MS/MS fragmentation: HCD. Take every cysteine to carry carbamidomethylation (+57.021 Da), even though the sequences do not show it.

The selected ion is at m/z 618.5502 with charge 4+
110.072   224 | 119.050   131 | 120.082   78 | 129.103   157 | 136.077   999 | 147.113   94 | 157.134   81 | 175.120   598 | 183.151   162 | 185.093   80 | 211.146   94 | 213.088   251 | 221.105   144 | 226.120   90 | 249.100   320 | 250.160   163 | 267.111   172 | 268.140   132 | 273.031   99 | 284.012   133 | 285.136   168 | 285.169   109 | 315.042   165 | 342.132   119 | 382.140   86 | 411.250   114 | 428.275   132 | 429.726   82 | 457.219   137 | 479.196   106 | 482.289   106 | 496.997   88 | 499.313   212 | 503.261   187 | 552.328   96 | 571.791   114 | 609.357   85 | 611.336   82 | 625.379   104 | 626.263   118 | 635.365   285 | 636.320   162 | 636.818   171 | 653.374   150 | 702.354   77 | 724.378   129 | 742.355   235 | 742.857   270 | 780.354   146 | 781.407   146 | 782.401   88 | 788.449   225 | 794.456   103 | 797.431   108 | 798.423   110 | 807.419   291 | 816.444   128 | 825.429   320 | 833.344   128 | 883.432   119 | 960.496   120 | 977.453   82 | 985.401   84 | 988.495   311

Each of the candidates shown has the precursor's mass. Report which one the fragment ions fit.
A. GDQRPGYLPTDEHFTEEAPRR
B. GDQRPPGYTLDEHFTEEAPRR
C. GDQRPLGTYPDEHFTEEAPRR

It is C, GDQRPLGTYPDEHFTEEAPRR.

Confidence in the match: 99%
Interpreted peaks: Imm-H at 110.072; Imm-F at 120.082; Imm-Y at 136.077; y1 at 175.120; PL-28 internal at 183.151; PD-28 internal at 185.093; PL internal at 211.146; PD internal at 213.088; EH-18 internal at 249.100; y4(2+) at 250.160; EH internal at 267.111; HF internal at 285.136; QR internal at 285.169; PDE internal at 342.132; DEH internal at 382.140; y3-17 at 411.250; y3 at 428.275; y7(2+) at 429.726; b4 at 457.219; y4-17 at 482.289; y4 at 499.313; y8(2+) at 503.261; y9(2+) at 571.791; y5-17 at 611.336; PDEHF internal at 626.263; y10(2+) at 636.320; y10(2+) isotope at 636.818; b7 at 724.378; y12(2+) at 742.355; y12(2+) isotope at 742.857; a8 at 797.431; b8-18 at 807.419; b8 at 825.429; a9 at 960.496; b9 at 988.495